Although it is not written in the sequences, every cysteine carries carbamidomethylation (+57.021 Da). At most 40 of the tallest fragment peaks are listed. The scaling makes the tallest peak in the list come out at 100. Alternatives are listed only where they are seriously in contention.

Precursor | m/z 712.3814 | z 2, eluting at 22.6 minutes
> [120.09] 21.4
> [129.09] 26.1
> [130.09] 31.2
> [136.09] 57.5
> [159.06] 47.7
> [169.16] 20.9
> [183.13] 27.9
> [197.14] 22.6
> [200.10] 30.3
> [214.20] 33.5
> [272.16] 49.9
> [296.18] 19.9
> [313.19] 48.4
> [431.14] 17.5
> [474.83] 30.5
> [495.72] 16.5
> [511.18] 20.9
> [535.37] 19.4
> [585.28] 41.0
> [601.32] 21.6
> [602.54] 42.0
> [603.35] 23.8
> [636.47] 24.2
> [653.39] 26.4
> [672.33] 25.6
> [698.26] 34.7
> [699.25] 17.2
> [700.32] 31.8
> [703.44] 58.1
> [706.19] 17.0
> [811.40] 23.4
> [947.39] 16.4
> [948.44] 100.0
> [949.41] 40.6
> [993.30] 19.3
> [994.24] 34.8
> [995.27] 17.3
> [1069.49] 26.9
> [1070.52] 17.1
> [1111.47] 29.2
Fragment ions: 948.44 y8+, 703.44 precursor-H2O++, 136.09 immonium Y, 313.19 b3+, 949.41 y8+ 13C, 474.83 y8++, 200.10 b2+, 1111.47 y9+, 183.13 b2-NH3+, 129.09 y1-H2O+, 511.18 y4+, 296.18 b3-NH3+
Shortlist: {"QALYPQLVNSYK": "90%"}
Molecular formula: C66H102N16O19
Theoretical neutral mass: 1422.7507 Da
Mass error: -1.7 ppm
Share of listed intensity explained: 40%
From protein: Mediator of RNA polymerase II transcription subunit 27 (MED27, Q9VNG0)
Protein positions: 90-101
Stretches of unproven order: Q1-A2, P5-V8, N9-K12

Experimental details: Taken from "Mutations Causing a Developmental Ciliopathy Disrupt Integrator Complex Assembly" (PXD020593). The study covers Drosophila melanogaster and Homo sapiens. Conditions of this sample: strain: S2. Digest: trypsin. Spectra were acquired on Orbitrap Fusion. Fragments were measured at unit resolution, so match them within 0.5 m/z.